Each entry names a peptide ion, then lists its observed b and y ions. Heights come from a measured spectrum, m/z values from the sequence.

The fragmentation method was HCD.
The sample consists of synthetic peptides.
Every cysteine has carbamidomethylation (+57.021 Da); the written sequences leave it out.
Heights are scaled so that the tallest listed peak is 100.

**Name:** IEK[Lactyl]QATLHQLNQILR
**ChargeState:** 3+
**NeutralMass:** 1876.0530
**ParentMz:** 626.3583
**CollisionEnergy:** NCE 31
# mz Intensity Annotation
175.119 57.0 y1
243.134 55.6 b2
288.203 28.3 y2
401.287 8.0 y3
442.769 4.6 y7^2
443.250 21.6 b3
497.272 4.1 b8^2
511.299 35.2 y8^2
529.346 3.9 y4
561.301 4.0 b9^2
567.841 9.7 y9^2
571.309 7.2 b4
618.365 22.5 y10^2
642.346 0.8 b5
643.389 22.2 y5
653.883 53.1 y11^2
717.912 8.2 y12^2
738.894 1.8 b12^2
743.393 2.4 b6
756.473 29.3 y6
817.970 100.0 y13^2
882.492 48.2 y14^2
884.531 47.4 y7
993.536 1.5 b8
1021.590 33.8 y8
1121.595 2.7 b9
1134.674 9.1 y9
1235.722 13.3 y10
1306.759 9.3 y11
1434.818 1.4 y12
1476.781 0.4 b12
//

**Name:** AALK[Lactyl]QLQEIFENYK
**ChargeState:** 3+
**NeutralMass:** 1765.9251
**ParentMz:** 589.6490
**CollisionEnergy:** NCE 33
# mz Intensity Annotation
143.081 13.1 b2
147.113 42.9 y1
256.166 12.9 b3
310.176 15.8 y2
413.245 5.9 b7^2
424.219 50.0 y3
456.282 28.6 b4
553.262 30.8 y4
584.340 48.0 b5
697.424 24.9 b6
700.330 100.0 y5
813.414 35.2 y6
942.457 36.5 y7
954.525 7.7 b8
//

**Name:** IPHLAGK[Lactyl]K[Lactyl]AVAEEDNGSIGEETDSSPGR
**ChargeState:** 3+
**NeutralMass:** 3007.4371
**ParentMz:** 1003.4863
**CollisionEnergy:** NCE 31
# mz Intensity Annotation
175.119 9.4 y1
232.140 2.8 y2
329.193 43.9 y3
348.203 4.5 b3
416.225 18.8 y4
461.287 2.0 b4
495.293 15.5 b8^2
503.257 29.3 y5
530.811 22.2 b9^2
532.324 2.7 b5
580.345 10.4 b10^2
589.346 2.0 b6
615.864 3.1 b11^2
618.284 16.0 y6
680.385 0.8 b12^2
703.313 7.0 y14^2
719.332 30.3 y7
744.906 6.3 b13^2
789.462 11.3 b7
802.420 11.6 b14^2
825.348 0.8 y16^2
848.374 26.7 y8
859.441 14.8 b15^2
887.952 10.5 b16^2
925.388 1.8 y18^2
931.468 4.0 b17^2
977.417 10.8 y9
988.010 0.8 b18^2
989.578 12.8 b8
1016.521 2.6 b19^2
1034.438 100.0 y10
1060.615 11.0 b9
1147.523 33.9 y11
1159.683 31.1 b10
1230.720 9.1 b11
1234.555 17.0 y12
1253.601 2.2 b23^2
1274.586 1.8 y24^2
1291.576 13.6 y13
1359.763 2.8 b12
1405.619 4.2 y14
1488.806 3.6 b13
1520.646 2.4 y15
1603.833 1.4 b14
1649.688 5.1 y16
1717.875 0.4 b15
1774.897 1.4 b16
1778.731 3.3 y17
1849.768 5.2 y18
//

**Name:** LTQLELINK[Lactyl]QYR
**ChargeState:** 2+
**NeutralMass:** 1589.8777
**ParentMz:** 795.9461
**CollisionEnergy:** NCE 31
# mz Intensity Annotation
175.119 100.0 y1
215.139 19.5 b2
338.182 23.8 y2
343.198 52.1 b3
447.246 36.9 y6^2
456.282 24.8 b4
466.241 26.0 y3
568.309 10.9 y8^2
627.359 1.9 b10^2
666.357 46.1 y4
698.408 42.8 b6
780.400 88.5 y5
893.484 57.7 y6
1006.568 46.0 y7
1135.611 56.2 y8
1248.695 49.5 y9
1376.753 6.3 y10
//

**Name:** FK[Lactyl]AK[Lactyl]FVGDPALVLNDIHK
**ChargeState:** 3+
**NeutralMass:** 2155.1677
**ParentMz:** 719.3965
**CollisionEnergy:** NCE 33
# mz Intensity Annotation
147.113 95.8 y1
284.172 40.0 y2
348.192 53.3 b2
419.229 80.8 b3
512.283 27.4 y4
567.795 36.3 b9^2
619.345 89.6 b4
626.326 47.7 y5
739.410 100.0 y6
766.413 47.9 b5
838.478 93.8 y7
951.562 78.1 y8
1022.599 49.2 y9
1037.530 29.6 b8
1119.652 54.1 y10
//

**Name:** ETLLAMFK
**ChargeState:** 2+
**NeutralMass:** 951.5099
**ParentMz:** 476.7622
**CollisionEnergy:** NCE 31
# mz Intensity Annotation
147.113 37.6 y1
231.098 9.0 b2
248.633 0.1 y4^2
294.181 63.9 y2
305.175 2.2 y5^2
344.182 1.4 b3
361.717 1.9 y6^2
425.222 36.1 y3
457.266 0.5 b4
496.259 100.0 y4
528.303 0.2 b5
609.343 59.5 y5
722.427 35.4 y6
823.475 3.4 y7
//

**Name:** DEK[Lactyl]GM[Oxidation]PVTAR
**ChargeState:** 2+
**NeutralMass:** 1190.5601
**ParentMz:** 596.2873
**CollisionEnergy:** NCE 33
# mz Intensity Annotation
175.119 10.2 y1
245.077 8.5 b2
246.156 7.0 y2
272.166 0.8 y5^2
345.684 1.7 y6^2
347.204 20.3 y3
374.195 0.2 y7^2
445.193 20.5 b3
446.272 3.1 y4
474.253 10.5 y8^2
502.214 12.0 b4
543.325 100.0 y5
649.250 2.9 b5
690.360 11.9 y6
747.382 59.4 y7
845.371 0.4 b7
947.498 12.1 y8
//

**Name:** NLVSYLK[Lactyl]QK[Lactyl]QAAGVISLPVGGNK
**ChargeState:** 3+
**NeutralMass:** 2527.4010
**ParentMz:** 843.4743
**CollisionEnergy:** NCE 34
# mz Intensity Annotation
147.113 10.2 y1
228.134 41.7 b2
261.156 4.1 y2
318.177 5.4 y3
327.203 31.0 b3
375.199 23.6 y4
414.235 9.9 b4
571.320 100.0 y6
577.298 4.9 b5
609.840 3.7 b9^2
684.404 21.2 y7
690.382 7.3 b6
771.436 42.5 y8
884.520 42.5 y9
983.588 7.5 y10
1040.610 29.9 y11
1111.647 17.4 y12
1182.684 11.1 y13
1310.743 6.5 y14
//

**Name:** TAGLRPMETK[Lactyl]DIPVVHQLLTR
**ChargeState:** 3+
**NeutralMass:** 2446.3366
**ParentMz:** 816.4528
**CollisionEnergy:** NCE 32
# mz Intensity Annotation
173.092 19.4 b2
175.119 69.2 y1
230.114 21.8 b3
250.153 1.7 b5^2
343.198 10.2 b4
384.230 22.3 y6^2
433.764 16.1 y7^2
483.298 11.9 y8^2
499.299 29.0 b5
502.335 3.5 y4
531.825 81.6 y9^2
579.303 15.7 b10^2
588.367 49.0 y10^2
596.352 3.4 b6
630.393 24.0 y5
636.816 38.7 b11^2
645.880 1.1 y11^2
727.392 18.1 b7
741.885 2.9 b13^2
767.452 38.0 y6
856.435 21.7 b8
866.521 30.4 y7
909.483 3.5 b16^2
957.482 14.3 b9
965.589 7.5 y8
1030.054 10.3 b18^2
1062.642 100.0 y9
1086.596 11.4 b19^2
1109.622 3.5 y18^2
1138.133 9.1 y19^2
1157.598 3.6 b10
1173.652 0.7 y20^2
1175.726 2.2 y10
1272.625 64.3 b11
1290.753 5.0 y11
1385.709 16.4 b12
1680.899 0.8 b15
//

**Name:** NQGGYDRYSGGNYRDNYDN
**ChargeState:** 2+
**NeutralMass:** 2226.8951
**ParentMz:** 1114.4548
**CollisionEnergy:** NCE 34
# mz Intensity Annotation
243.109 22.6 b2
300.130 4.8 b3
411.151 4.6 y3
791.343 7.9 b7
794.848 11.6 b14^2
797.337 28.1 y13^2
852.362 51.0 b15^2
959.385 5.5 y7
990.915 5.6 b17^2
1048.428 100.0 b18^2
1057.433 60.3 y18^2
1098.460 11.9 b10
1269.524 12.0 b12
1274.503 7.6 y11
1432.588 5.8 b13
1437.567 6.3 y12
//

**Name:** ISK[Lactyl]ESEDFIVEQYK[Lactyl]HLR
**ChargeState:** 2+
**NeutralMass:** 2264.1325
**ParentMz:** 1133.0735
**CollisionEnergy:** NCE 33
# mz Intensity Annotation
175.119 74.1 y1
201.123 14.2 b2
401.239 16.0 b3
425.262 27.4 y3
916.500 36.8 y6
1045.542 70.0 y7
1144.611 100.0 y8
1257.695 39.9 y9
1404.763 43.2 y10
1519.790 38.3 y11
1648.833 28.2 y12
1735.865 44.1 y13
1864.908 19.5 y14
//

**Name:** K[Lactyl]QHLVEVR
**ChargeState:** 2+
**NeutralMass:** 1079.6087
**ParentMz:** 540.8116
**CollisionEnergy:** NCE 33
# mz Intensity Annotation
175.119 22.5 y1
274.187 50.6 y2
329.182 18.2 b2
376.724 45.1 y6^2
403.230 15.3 y3
440.754 2.6 y7^2
466.241 25.6 b3
502.298 35.4 y4
579.325 10.4 b4
615.382 47.0 y5
678.393 8.8 b5
752.441 100.0 y6
807.436 15.4 b6
880.500 15.0 y7
906.504 2.8 b7
//

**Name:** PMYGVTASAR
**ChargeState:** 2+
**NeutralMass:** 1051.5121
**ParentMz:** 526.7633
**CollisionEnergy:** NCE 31
# mz Intensity Annotation
175.119 14.1 y1
229.101 58.0 b2
246.156 2.4 y2
333.188 2.3 y3
392.164 9.3 b3
404.225 7.7 y4
449.185 5.7 b4
505.273 26.7 y5
548.254 1.1 b5
604.341 8.3 y6
649.301 0.7 b6
661.363 53.2 y7
824.426 100.0 y8
955.467 31.1 y9
//

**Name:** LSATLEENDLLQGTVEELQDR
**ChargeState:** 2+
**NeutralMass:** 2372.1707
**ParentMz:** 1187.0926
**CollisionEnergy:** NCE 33
# mz Intensity Annotation
175.119 85.6 y1
373.208 23.0 b4
418.204 30.8 y3
531.289 38.7 y4
660.331 25.0 y5
789.374 21.1 y6
1046.511 100.0 y9
1174.570 85.4 y10
1287.654 63.1 y11
1400.738 52.8 y12
1629.808 33.5 y14
//